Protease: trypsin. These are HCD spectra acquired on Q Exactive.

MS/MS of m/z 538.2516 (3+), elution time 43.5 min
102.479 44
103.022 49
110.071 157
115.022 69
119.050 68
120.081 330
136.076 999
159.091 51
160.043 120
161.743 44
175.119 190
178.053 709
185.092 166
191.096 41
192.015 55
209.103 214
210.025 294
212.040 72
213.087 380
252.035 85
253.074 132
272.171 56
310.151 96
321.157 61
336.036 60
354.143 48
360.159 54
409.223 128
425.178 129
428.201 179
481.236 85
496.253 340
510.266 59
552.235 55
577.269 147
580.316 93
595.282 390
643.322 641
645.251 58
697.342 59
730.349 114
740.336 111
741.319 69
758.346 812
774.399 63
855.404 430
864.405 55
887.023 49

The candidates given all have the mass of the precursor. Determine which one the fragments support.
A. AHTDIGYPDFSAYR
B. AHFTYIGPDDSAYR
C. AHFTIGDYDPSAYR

Option A. Matched b and y fragment ions: 11 for A, 4 for B and 4 for C.

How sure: almost certain
Explained peaks: imm(H) (110.071); imm(F) (120.081); imm(Y) (136.076); y1 (175.119); PD-CO internal (185.092); b2-H2O (191.096); b2 (209.103); PD internal (213.087); b3 (310.151); y2-NH3 (321.157); HTD internal (354.143); y3 (409.223); b4 (425.178); b8(2+) (428.201); y4 (496.253); b6-H2O (577.269); b6 (595.282); y5 (643.322); a7 (730.349); b7-H2O (740.336); y6-NH3 (741.319); b7 (758.346); b8 (855.404)